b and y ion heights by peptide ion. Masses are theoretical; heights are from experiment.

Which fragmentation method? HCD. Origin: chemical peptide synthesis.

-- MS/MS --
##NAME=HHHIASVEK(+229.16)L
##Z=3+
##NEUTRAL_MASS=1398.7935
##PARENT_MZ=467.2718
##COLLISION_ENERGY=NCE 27
618.402,100 [y3+]
489.360,80 [y2+]
298.656,69 [b5++]
412.184,68 [b3+]
263.138,58 [b4++]
804.503,53 [y5+]
342.172,51 [b6++]
456.228,35 [b8++]
875.540,22 [y6+]
717.471,18 [y4+]
275.125,17 [b2+]
525.268,13 [b4+]
683.337,13 [b6+]
596.305,11 [b5+]
631.875,10 [y9++]
391.706,9 [b7++]
206.596,8 [b3++]
132.102,5 [y1+]

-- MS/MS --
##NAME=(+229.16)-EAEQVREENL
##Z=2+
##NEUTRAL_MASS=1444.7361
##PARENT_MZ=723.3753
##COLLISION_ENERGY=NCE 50
559.292,100 [b3+]
687.351,70 [b4+]
359.213,66 [b1+]
430.250,61 [b2+]
786.419,12 [b5+]
887.458,7 [y7+]
132.102,4 [y1+]
246.145,4 [y2+]
471.764,4 [b6++]
759.400,4 [y6+]
1087.538,4 [y9+]
1016.501,3 [y8+]

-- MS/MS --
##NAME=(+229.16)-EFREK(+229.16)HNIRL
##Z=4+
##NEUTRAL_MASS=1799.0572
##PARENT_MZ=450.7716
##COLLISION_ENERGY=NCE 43
359.213,100 [b1+]
515.330,49 [y4+]
467.266,46 [b7+++]
429.252,40 [b6+++]
506.281,40 [b2+]
288.203,39 [y2+]
504.961,35 [b8+++]
652.389,32 [y5+]
401.287,23 [y3+]
331.695,19 [b3++]
383.566,16 [b5+++]
481.291,16 [y9+++]
132.102,14 [y1+]
326.698,12 [y5++]
569.848,12 [y7++]
791.425,12 [b4+]
574.845,11 [b5++]
643.375,9 [b6++]
396.216,7 [b4++]
700.396,5 [b7++]

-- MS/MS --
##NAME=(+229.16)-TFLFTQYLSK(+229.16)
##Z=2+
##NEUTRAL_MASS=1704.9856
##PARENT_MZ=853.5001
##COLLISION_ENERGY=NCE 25
591.370,100 [b3+]
739.455,100 [y4+]
968.561,83 [y6+]
738.439,72 [b4+]
463.308,67 [y2+]
376.276,62 [y1+]
576.392,62 [y3+]
331.218,55 [b1+]
1115.630,52 [y7+]
478.286,47 [b2+]
839.486,40 [b5+]
867.514,39 [y5+]
967.545,37 [b6+]
1130.608,26 [b7+]
1375.782,20 [y9+]
1243.692,17 [b8+]